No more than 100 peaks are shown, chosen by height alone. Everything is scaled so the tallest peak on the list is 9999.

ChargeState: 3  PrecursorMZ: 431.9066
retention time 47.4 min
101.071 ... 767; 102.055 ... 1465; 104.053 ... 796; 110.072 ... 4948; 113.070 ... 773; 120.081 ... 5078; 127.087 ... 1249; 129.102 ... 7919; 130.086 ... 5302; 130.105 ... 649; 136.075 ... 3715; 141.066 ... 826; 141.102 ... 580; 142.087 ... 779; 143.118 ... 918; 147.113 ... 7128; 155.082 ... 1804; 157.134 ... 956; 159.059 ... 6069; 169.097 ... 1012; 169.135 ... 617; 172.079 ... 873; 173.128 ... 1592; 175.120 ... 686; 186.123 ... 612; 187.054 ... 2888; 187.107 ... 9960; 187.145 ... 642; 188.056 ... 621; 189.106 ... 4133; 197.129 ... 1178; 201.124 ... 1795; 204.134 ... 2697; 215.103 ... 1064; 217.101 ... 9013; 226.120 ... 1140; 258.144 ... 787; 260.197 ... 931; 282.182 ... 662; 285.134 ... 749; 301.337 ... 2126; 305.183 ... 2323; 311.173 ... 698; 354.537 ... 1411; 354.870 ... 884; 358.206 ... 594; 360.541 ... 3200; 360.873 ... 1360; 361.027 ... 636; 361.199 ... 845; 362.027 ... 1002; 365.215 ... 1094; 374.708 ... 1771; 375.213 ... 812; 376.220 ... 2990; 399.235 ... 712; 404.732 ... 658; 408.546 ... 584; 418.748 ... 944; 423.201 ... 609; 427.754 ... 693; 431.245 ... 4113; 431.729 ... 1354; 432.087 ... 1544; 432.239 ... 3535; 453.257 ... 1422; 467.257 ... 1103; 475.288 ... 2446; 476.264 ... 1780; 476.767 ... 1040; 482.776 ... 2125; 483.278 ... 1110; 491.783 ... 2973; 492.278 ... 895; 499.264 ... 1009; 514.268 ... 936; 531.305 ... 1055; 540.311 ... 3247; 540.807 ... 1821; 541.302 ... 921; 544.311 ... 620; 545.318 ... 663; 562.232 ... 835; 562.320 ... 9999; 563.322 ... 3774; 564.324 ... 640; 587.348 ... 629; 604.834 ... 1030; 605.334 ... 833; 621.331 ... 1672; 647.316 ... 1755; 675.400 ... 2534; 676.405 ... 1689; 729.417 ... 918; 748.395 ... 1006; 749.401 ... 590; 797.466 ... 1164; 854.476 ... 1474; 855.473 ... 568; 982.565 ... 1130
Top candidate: DVPGAGPLRFHK (almost certain, 99%)
Mods: none
Monoisotopic mass: 1292.6990 Da
Mass error: -0.8 ppm
Source protein: ATP-binding cassette sub-family B member 6 (Abcb6, Q9DC29)
Species: Mus musculus
Neutral mass: 1292.698 Da
Marked peaks:
- immonium H, 110.072
- immonium F, 120.081
- y1-H2O, 129.102
- y1-NH3, 130.086
- y1-H2O iso1, 130.105
- y1, 147.113
- a2, 187.107
- b2, 215.103
- PGA internal, 226.120
- y10^3, 360.541
- y10^3 iso1, 360.873
- y7^2, 427.754
- y9^2, 491.783
- y10^2, 540.311
- y4, 587.348
- y9, 982.565

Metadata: Derived from Mus musculus. The sample: strain: C57BL/10J; extract: SDS lysate, MED FASP LysC and trypsin digest. Proteins were subjected to digestion with trypsin. Mass spectrometer Q Exactive HF, fragmentation HCD.